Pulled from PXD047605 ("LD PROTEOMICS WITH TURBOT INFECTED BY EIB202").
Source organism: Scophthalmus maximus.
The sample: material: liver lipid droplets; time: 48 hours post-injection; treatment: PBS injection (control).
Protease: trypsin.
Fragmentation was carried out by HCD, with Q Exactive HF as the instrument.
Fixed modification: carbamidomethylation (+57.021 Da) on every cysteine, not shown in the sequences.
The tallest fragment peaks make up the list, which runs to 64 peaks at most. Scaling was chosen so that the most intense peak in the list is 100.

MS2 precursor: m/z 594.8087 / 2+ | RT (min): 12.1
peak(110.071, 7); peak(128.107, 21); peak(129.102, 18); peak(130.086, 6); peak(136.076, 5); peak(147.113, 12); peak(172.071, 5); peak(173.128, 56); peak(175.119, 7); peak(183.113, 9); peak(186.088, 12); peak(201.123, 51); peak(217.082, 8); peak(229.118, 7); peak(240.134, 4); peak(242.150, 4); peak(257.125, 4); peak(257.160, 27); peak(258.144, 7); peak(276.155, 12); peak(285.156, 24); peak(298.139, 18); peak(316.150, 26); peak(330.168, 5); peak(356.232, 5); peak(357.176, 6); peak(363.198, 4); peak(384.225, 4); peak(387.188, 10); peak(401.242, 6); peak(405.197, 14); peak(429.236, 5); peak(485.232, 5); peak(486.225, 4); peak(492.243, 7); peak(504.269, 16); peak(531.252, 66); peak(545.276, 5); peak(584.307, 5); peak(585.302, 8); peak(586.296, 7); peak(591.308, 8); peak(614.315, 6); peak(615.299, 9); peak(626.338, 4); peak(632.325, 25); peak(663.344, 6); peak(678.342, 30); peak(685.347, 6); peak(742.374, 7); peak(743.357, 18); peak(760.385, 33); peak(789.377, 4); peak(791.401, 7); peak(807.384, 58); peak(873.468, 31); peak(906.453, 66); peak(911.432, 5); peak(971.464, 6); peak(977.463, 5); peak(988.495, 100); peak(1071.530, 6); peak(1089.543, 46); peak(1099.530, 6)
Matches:
1. VTDLQQVEEK (near certain)
Modified residues: none; Theoretical neutral mass: 1187.6034 Da; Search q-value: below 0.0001
Annotation: y1 147.11; y2 276.16; y3 405.20; y4 504.27; y5 632.33; y6 760.39; y7 873.47; y8 988.50; y9 1089.54; y9++ 545.28; b2 201.12; b3 316.15; b4 429.24; b6 685.35; y1-H2O 129.10; y1-NH3 130.09; y2-H2O 258.14; y3-H2O 387.19; y5-H2O 614.32; y5-NH3 615.30; y6-H2O 742.37; y6-NH3 743.36; y8-NH3 971.46; y9-H2O 1071.53; b2-H2O 183.11; b3-H2O 298.14; a2 173.13; a4 401.24; p-NH3++ 586.30; internal TD 217.08; internal DL 229.12; internal LQ 242.15; internal QQ 257.13; internal TDL 330.17; internal DLQ 357.18; internal DLQQ 485.23